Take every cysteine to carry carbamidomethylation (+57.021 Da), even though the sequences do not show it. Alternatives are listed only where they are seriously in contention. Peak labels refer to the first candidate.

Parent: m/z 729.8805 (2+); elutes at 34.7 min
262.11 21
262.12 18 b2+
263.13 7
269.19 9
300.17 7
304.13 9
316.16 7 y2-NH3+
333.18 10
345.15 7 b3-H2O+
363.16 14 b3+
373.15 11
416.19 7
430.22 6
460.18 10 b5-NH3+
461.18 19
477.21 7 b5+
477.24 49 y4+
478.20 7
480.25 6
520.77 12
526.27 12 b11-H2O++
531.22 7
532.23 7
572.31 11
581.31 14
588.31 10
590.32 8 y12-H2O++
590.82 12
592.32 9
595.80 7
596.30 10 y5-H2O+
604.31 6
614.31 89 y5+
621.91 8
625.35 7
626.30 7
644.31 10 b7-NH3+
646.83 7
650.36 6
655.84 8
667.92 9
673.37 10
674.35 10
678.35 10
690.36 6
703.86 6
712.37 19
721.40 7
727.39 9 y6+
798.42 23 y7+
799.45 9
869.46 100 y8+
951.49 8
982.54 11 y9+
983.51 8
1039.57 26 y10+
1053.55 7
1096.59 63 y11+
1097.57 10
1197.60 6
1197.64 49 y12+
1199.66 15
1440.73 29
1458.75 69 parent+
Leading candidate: NFTGGIAALHSGWK
Certainty: secure, 99%
Elemental formula: C67H99N19O18; Precursor mass error: +3.4 ppm; Matched intensity: 58%; Cleavages seen: 9 of 13; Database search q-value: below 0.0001; Taxon: Brucella abortus; Measured neutral mass: 1457.746 Da

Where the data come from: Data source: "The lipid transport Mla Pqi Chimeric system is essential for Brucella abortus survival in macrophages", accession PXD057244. The sample derives from Brucella abortus. Experimental condition: material: cell lysate; extract: Strep-tag affinity pull-down of MpcA (MagStrep XT beads). Protease used: trypsin. Instrument used: timsTOF Pro.